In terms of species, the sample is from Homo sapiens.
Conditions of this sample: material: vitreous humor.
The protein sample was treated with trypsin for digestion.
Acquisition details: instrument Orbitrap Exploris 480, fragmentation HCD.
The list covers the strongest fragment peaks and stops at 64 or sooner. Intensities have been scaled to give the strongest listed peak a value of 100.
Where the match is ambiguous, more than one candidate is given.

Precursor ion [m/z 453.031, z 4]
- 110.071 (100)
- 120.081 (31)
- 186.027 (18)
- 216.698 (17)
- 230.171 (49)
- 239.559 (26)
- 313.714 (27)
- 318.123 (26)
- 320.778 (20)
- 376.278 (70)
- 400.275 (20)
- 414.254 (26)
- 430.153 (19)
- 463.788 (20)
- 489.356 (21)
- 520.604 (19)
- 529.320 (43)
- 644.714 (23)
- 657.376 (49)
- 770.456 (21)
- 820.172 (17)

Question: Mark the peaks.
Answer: y1 = 376.278; y2 = 489.356; y3^2+ = 313.714; y6^2+ = 414.254; y7^2+ = 463.788; b2 = 400.275; b3 = 529.320; b4 = 657.376; b5 = 770.456; imm(H) = 110.071; whole tag = 230.171

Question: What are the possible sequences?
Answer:
1) [TMT6plex]-GLEQLLVGGSHLK[TMT6plex] (prob. 0.99)

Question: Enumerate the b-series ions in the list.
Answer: b2, b3, b4 and b5.

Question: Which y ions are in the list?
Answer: y1, y2, y3, y6 and y7.

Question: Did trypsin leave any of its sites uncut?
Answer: Missed sites: 0.